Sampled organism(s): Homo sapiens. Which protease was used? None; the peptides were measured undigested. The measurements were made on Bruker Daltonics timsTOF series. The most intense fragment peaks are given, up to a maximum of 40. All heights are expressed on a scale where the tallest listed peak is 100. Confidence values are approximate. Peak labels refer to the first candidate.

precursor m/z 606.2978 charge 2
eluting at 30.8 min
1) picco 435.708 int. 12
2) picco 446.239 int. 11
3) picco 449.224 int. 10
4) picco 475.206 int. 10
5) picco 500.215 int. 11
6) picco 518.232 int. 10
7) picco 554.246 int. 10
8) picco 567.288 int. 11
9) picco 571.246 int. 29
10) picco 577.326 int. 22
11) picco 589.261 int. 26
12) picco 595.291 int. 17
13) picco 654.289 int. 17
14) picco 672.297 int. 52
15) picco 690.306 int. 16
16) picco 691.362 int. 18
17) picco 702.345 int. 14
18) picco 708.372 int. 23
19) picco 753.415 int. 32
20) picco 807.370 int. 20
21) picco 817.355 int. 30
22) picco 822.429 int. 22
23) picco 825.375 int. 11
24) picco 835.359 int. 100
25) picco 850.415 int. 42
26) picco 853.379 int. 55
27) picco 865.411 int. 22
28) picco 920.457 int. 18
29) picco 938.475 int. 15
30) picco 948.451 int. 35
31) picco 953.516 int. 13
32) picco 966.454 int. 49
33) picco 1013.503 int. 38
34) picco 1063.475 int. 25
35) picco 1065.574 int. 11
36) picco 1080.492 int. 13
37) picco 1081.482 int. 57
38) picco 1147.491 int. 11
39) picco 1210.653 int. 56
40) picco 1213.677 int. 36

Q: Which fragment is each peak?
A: [(475.206, "b8-NH3++"), (500.215, "b4-H2O"), (518.232, "b4"), (571.246, "b5-H2O"), (589.261, "b5"), (672.297, "b6-H2O"), (690.306, "b6"), (825.375, "a7"), (835.359, "b7-H2O"), (853.379, "b7"), (948.451, "b8-H2O"), (953.516, "y8"), (966.454, "b8"), (1063.475, "b9-NH3"), (1080.492, "b9")]

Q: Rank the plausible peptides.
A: EEMKATYINL
Confidence in the match: 99%
Competing matches: none found

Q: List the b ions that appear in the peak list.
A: b4, b5, b6, b7, b8 and b9.

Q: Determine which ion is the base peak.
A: What appears at m/z 835.359 is b7-H2O, namely the first 7 residues (EEMKATY), charge 1+ after loss of water.

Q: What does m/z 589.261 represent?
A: At m/z 589.261: b5, corresponding to the first 5 residues (EEMKA), charge 1+.

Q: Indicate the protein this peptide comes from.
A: CUE domain-containing protein 2 (CUEDC2, Q9H467), residues 269 to 278.